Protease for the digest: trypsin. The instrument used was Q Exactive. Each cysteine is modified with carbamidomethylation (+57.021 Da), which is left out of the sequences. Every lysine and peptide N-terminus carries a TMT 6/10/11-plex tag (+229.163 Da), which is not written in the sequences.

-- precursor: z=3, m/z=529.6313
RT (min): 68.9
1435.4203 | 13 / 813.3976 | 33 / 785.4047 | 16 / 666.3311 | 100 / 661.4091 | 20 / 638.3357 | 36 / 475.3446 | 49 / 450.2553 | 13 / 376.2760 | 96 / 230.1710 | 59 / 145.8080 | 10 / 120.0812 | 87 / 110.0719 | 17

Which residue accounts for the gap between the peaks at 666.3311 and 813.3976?
The two peaks differ by 147.0665; this matches phenylalanine (F), residue mass 147.0684.

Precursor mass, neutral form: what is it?
A neutral mass of 1585.872 Da follows from (m/z − 1.00728) × 3.

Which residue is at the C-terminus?
Lysine, i.e. K.

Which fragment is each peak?
120.0812: Imm-F
230.1710: cleaved tag
376.2760: y1
450.2553: b2
475.3446: y2
638.3357: a4
661.4091: y4
666.3311: b4
785.4047: a5
813.3976: b5

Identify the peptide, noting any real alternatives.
{"GYSEFLDAVK": "99%"}

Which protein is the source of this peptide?
Endoplasmic reticulum resident protein 27 isoform X1 (erp27, A0AC58JSX4), residues 117 to 126.

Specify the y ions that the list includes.
y1, y2 and y4.

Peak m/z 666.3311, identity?
m/z 666.3311 corresponds to b4, i.e. the first 4 residues (GYSE), charge 1+.